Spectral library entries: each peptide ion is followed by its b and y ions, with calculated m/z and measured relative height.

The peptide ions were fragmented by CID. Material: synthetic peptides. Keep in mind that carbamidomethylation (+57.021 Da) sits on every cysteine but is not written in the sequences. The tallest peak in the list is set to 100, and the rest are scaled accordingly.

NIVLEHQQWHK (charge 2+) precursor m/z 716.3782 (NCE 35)
228.134	14	b2
284.172	8	y2
327.203	38	b3
363.688	1	y5^2
432.217	8	y6^2
440.287	10	b4
470.251	21	y3
481.756	1	b8^2
496.738	4	y7^2
553.281	26	y8^2
569.329	15	b5
574.796	2	b9^2
598.310	16	y4
602.815	100	y9^2
643.325	76	b10^2
659.357	9	y10^2
706.388	38	b6
726.368	13	y5
834.447	22	b7
863.427	71	y6
962.505	36	b8
992.470	58	y7
1105.554	64	y8
1148.585	50	b9
1204.622	30	y9
1285.644	13	b10

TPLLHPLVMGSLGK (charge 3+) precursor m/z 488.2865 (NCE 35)
147.113	1	y1
199.108	6	b2
204.134	1	y2
231.140	1	y5^2
281.671	1	b5^2
296.660	3	y6^2
312.192	4	b3
317.218	1	y3
330.197	2	b6^2
346.194	2	y7^2
386.739	21	b7^2
402.736	1	y8^2
404.250	1	y4
425.276	2	b4
436.274	18	b8^2
451.262	79	y9^2
461.272	17	y5
501.794	2	b9^2
519.792	11	y10^2
562.335	15	b5
576.334	17	y11^2
592.312	27	y6
632.876	100	y12^2
659.388	2	b6
681.402	33	y13^2
691.381	40	y7
772.472	3	b7
804.465	2	y8
871.540	3	b8
901.518	13	y9
1002.581	1	b9
1038.576	1	y10
1146.634	1	b11
1151.661	1	y11

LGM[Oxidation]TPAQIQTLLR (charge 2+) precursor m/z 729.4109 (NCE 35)
288.203	6	y2
318.148	5	b3
372.242	1	y6^2
401.287	10	y3
419.196	14	b4
436.272	1	y7^2
502.335	13	y4
516.249	1	b5
520.317	8	y9^2
570.840	4	y10^2
587.286	2	b6
630.393	20	y5
644.358	6	y11^2
672.869	7	y12^2
715.344	3	b7
743.477	16	y6
828.428	6	b8
871.536	8	y7
942.573	6	y8
956.487	5	b9
1039.626	100	y9
1057.535	2	b10
1140.674	19	y10
1170.619	4	b11
1283.703	5	b12
1344.730	1	y12